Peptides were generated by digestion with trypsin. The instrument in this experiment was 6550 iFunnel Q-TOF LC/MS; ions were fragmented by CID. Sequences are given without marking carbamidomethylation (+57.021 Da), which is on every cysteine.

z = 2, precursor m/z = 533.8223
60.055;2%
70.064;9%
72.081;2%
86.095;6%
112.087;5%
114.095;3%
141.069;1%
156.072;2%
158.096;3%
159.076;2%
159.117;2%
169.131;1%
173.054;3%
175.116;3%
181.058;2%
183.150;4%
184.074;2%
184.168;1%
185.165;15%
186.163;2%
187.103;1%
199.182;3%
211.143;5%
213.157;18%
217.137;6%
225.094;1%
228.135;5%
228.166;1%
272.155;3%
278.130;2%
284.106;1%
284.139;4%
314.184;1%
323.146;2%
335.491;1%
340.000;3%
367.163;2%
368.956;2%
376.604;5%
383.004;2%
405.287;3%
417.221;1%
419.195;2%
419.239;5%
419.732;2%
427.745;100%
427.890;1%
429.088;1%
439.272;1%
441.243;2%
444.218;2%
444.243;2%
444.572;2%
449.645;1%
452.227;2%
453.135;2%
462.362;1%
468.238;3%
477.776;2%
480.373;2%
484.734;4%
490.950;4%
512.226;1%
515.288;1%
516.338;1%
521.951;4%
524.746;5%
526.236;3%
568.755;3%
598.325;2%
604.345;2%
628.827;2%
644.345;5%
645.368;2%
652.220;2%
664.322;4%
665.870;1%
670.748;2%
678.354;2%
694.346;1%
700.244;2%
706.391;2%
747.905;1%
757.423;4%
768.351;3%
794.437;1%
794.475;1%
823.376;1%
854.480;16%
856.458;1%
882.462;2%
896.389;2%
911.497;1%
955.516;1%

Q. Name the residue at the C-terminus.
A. Arginine, i.e. R.

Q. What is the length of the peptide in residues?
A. Peptide length = 9 residues.

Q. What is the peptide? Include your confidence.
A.
* LVPINLQNR (prob. 0.95)

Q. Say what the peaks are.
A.
70.064,imm(P)
72.081,imm(V)
86.095,imm(L/I)
112.087,imm(R-NH3)
175.116,y1
183.150,PI-CO internal
185.165,a2
211.143,PI internal
213.157,b2
228.135,IN internal
405.287,b4-H2O
417.221,y3
419.239,y7-NH3 2+
427.745,y7 2+
644.345,y5
757.423,y6
854.480,y7

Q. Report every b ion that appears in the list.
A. b2.

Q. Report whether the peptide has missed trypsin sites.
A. No.

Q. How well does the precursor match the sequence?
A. m/z calculated: 533.8220. Resulting error: +0.5 ppm.

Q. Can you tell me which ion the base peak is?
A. m/z: 427.745 | Ion: y7 2+ | Description: the last 7 residues (PINLQNR), charge 2+